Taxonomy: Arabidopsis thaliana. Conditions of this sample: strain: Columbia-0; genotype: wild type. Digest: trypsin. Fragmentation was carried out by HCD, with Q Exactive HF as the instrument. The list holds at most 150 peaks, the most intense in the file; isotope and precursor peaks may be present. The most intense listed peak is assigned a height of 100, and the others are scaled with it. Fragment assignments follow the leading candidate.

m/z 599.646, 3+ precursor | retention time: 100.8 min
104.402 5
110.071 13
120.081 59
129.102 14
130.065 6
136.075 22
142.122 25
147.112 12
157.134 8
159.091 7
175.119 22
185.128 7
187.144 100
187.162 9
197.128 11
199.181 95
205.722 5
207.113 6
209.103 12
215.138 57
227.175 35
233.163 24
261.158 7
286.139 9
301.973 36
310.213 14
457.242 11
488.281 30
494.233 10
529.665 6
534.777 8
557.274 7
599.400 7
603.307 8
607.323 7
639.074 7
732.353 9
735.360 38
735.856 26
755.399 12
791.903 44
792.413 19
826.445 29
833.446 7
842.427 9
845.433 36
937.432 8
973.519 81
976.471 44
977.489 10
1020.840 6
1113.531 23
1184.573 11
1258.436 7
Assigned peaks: 175.12 [y1], 488.28 [y4], 603.31 [y5], 732.35 [y6], 845.43 [y7], 976.47 [y8], 1113.53 [y9], 557.27 [y9++], 1184.57 [y10], 735.36 [y13++], 791.90 [y14++], 842.43 [y15++], 215.14 [b2], 197.13 [b2-H2O], 310.21 [b3-H2O], 187.14 [a2], 157.13 [AL-CO internal], 185.13 [AL internal], 209.10 [AH internal], 286.14 [GVE internal], 110.07 [Imm-H], 735.86 [y13++ isotope]
Call: ITIGVEAHMLEDALER (prob. 0.99)
Formula: C77H129N21O26S; Monoisotopic mass: 1795.9138 Da; Explained intensity: 47%; Bond coverage: 11 of 15; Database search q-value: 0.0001; Neutral mass: 1795.916 Da